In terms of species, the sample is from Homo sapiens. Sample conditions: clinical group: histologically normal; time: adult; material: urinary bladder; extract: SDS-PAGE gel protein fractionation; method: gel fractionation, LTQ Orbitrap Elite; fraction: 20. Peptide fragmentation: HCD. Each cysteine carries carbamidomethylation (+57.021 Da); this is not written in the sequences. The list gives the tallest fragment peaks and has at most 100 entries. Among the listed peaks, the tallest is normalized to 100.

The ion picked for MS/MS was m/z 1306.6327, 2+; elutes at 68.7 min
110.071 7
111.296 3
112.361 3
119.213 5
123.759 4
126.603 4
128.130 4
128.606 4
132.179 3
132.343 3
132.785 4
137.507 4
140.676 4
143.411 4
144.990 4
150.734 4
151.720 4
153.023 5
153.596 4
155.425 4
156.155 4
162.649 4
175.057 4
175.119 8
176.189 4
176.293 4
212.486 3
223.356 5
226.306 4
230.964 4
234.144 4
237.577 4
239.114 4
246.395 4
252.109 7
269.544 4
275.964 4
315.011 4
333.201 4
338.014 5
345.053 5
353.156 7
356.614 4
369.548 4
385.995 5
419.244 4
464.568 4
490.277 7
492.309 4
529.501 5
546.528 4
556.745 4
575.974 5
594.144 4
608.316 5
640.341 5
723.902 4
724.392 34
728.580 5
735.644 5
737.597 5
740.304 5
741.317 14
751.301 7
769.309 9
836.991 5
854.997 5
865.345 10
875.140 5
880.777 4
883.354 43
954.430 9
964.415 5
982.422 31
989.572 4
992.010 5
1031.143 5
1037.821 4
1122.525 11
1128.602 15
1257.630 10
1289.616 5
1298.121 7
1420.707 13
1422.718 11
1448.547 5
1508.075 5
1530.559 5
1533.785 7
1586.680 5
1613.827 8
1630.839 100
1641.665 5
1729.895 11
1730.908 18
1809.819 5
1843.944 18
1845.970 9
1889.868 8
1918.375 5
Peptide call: DSGDGVTHNVPIYEGYALPHAIMR (prob. 90%)
Modifications: none
Molecular formula: C115H174N32O36S
Monoisotopic mass: 2611.2489 Da
Precursor mass error: +0.7 ppm
Matched intensity: 55%
Order taken from the database: D1-H8, G15-L18, P19-H20, I22-M23
Annotation: 1630.839 = y14 | 883.354 = b9 | 724.392 = y6 | 982.422 = b10 | 1730.908 = y15 13C | 1843.944 = y16 | 1128.602 = y10 | 741.317 = a8 | 1420.707 = y12 | 1729.895 = y15 | 1257.630 = y11 | 865.345 = b9-H2O | 769.309 = b8 | 954.430 = a10 | 1613.827 = y14-NH3 | 175.119 = y1 | 252.109 = internal HN | 751.301 = b8-H2O | 490.277 = y4 | 110.071 = Imm-H | 1533.785 = y13 | 353.156 = internal THN | 1298.121 = precursor-NH3^2+ | 964.415 = b10-H2O | 239.114 = internal TH | 419.244 = y3